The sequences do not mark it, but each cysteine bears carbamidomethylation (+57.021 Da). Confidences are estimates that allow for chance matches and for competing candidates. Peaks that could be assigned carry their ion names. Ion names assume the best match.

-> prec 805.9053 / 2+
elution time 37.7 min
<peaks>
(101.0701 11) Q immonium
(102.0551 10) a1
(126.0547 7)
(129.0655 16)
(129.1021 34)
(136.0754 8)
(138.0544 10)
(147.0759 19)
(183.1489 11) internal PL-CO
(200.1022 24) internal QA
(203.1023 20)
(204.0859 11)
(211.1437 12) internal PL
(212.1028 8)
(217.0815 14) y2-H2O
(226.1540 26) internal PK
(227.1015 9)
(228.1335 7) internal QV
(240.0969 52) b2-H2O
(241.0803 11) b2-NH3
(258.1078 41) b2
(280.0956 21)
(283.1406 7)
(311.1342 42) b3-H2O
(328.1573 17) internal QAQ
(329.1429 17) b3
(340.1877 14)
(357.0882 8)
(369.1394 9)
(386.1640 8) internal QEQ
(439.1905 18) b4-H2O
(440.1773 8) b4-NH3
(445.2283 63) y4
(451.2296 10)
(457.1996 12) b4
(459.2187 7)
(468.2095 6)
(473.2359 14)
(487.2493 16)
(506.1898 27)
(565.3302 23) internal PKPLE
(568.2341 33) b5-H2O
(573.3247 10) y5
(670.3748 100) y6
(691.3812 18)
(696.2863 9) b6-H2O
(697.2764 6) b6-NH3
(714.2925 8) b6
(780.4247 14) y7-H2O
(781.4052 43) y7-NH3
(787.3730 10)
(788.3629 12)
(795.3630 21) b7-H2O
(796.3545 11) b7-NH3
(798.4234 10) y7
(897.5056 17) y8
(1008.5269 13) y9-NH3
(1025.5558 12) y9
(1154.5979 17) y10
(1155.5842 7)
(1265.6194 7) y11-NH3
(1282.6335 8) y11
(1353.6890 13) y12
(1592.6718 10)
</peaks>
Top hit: EQAQEQVQPKPLES - confident
Formula: C68H111N19O26
Precursor error: +0.8 ppm
Bond coverage: 9 of 13
Source protein: Apolipoprotein A-IV (Apoa4, P06728)
Location: 382-395
Neutral mass: 1609.796 Da
Residues the ladder does not order: E1-Q2, P11-S14

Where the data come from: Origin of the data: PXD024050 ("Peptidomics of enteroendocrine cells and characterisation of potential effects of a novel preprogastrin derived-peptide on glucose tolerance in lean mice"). The sample originates from Mus musculus. The peptides were not produced by a protease digestion step. These spectra were measured on Q Exactive.